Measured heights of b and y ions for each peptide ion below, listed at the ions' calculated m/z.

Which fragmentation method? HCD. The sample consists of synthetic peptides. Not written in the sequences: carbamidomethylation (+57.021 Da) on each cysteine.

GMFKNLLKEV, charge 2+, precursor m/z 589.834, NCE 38
```text
118.086 (43%) [y1],
189.069 (46%) [b2],
375.224 (72%) [y3],
464.233 (12%) [b4],
488.308 (11%) [y4],
531.294 (20%) [b9^2],
578.276 (57%) [b5],
601.392 (15%) [y5],
691.360 (100%) [b6],
715.435 (22%) [y6],
804.444 (47%) [b7],
843.530 (20%) [y7],
990.598 (12%) [y8]
```

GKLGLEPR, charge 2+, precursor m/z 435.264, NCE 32
```text
175.119 (8%) [y1],
186.124 (45%) [b2],
272.172 (29%) [y2],
299.208 (17%) [b3],
342.706 (1%) [y6^2],
356.229 (2%) [b4],
401.214 (7%) [y3],
406.753 (4%) [y7^2],
469.313 (1%) [b5],
514.298 (11%) [y4],
571.320 (95%) [y5],
598.356 (1%) [b6],
684.404 (100%) [y6]
```

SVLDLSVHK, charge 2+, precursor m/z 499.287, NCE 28
```text
147.113 (4%) [y1],
187.108 (47%) [b2],
284.172 (13%) [y2],
292.182 (1%) [y5^2],
300.192 (5%) [b3],
349.695 (1%) [y6^2],
383.240 (3%) [y3],
406.237 (34%) [y7^2],
415.219 (5%) [b4],
455.771 (5%) [y8^2],
470.272 (12%) [y4],
528.303 (1%) [b5],
583.356 (21%) [y5],
615.335 (1%) [b6],
698.383 (47%) [y6],
811.467 (100%) [y7],
851.462 (2%) [b8],
910.536 (1%) [y8]
```

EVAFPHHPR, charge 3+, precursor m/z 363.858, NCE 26
```text
175.119 (2%) [y1],
205.119 (2%) [y3^2],
229.118 (1%) [b2],
272.172 (10%) [y2],
273.648 (27%) [y4^2],
322.175 (100%) [y5^2],
395.709 (13%) [y6^2],
409.231 (25%) [y3],
431.228 (22%) [y7^2],
480.762 (1%) [y8^2],
546.290 (10%) [y4],
643.342 (21%) [y5],
790.411 (1%) [y6],
861.448 (1%) [y7]
```

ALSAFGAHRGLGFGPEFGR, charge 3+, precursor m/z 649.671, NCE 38
```text
175.119 (22%) [y1],
185.128 (33%) [b2],
232.140 (16%) [y2],
272.160 (14%) [b3],
303.156 (7%) [y5^2],
379.209 (29%) [y3],
405.201 (4%) [y7^2],
490.253 (2%) [y9^2],
508.251 (4%) [y4],
596.815 (9%) [y11^2],
605.304 (12%) [y5],
643.344 (2%) [b13^2],
662.326 (18%) [y6],
665.344 (19%) [y12^2],
700.863 (13%) [y13^2],
729.373 (83%) [y14^2],
802.908 (57%) [y15^2],
809.394 (6%) [y7],
838.426 (28%) [y16^2],
866.416 (21%) [y8],
881.942 (100%) [y17^2],
938.484 (5%) [y18^2],
979.500 (5%) [y9],
1036.521 (26%) [y10]
```